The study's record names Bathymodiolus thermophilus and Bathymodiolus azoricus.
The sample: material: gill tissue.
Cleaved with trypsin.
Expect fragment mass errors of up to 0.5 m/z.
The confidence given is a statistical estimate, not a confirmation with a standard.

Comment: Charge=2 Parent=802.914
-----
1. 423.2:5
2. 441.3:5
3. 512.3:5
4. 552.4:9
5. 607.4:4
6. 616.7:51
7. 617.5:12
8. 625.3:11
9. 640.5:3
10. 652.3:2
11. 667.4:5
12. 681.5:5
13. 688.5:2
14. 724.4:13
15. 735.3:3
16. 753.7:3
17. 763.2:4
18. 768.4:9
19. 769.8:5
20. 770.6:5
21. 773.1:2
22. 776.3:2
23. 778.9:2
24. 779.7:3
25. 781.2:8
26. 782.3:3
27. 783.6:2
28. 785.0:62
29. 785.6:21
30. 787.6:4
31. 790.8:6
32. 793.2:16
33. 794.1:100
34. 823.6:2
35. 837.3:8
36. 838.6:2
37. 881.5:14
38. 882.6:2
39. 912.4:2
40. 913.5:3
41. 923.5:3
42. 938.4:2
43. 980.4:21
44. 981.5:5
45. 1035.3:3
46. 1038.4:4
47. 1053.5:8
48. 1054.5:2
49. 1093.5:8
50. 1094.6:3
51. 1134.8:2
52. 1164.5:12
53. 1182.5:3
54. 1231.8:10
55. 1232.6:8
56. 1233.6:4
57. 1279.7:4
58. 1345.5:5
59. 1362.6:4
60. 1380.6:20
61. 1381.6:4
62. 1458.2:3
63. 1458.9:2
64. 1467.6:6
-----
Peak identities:
794.1: p-H2O++
980.4: y8+
1380.6: y12+
881.5: y7+
724.4: b7+
1164.5: y10+ or b11-H2O+
625.3: b6+
768.4: y6+
552.4: y4+
1093.5: y9+
1053.5: b10+
837.3: b8+
1467.6: y13+
512.3: b5+
981.5: y8+ iso1
1345.5: b12+
667.4: y5+
1381.6: y12+ iso1
1279.7: y11+
1362.6: y12-H2O+
607.4: b6-H2O+
1182.5: b11+
1094.6: y9+ iso1
640.5: y11++
1458.9: b13+
938.4: b9+
882.6: y7+ iso1
1054.5: b10+ iso1
Best match: HSTDAIVLTDEYLK
Estimated probability: 0.99
Also possible: none
Calculated monoisotopic mass: 1603.8094 Da
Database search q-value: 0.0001
Precursor neutral mass: 1603.813 Da